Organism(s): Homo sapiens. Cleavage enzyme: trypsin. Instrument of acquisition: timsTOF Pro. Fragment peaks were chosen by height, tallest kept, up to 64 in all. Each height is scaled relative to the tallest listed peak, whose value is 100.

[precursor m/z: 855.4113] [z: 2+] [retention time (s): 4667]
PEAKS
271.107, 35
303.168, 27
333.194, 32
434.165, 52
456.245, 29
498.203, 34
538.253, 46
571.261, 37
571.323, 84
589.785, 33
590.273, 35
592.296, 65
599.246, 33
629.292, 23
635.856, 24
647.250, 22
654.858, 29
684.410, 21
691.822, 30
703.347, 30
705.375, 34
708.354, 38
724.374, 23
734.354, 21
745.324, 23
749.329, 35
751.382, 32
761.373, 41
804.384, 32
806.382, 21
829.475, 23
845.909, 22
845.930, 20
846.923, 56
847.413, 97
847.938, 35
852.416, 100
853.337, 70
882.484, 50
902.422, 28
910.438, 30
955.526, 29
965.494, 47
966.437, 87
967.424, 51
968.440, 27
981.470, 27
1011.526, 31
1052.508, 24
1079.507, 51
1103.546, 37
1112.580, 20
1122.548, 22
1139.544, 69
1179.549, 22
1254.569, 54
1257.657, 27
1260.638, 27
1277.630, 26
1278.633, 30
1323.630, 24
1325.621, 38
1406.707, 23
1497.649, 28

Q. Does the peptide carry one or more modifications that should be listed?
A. Yes, specifically propionamide on C7 and oxidation on M9.

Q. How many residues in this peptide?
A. Residue count: 16.

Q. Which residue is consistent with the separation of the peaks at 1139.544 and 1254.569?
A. A residue mass of 115.027, that of aspartate (D), matches the observed gap of 115.025.

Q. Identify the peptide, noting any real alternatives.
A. VLDGADC(+71.04)IM(+15.99)LSGETAK (99%)

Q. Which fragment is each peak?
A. y8 (852.416), y10 (1139.544), y6 (592.296), y11 (1254.569), y9 (965.494), y12 (1325.621), y14++ (749.329), y7 (705.375), y13++ (691.822), b5 (456.245), y14 (1497.649), b7 (745.324)

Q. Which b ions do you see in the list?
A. b5 and b7.

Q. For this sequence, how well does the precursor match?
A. m/z calculated: 855.4079. Resulting error: +4.0 ppm.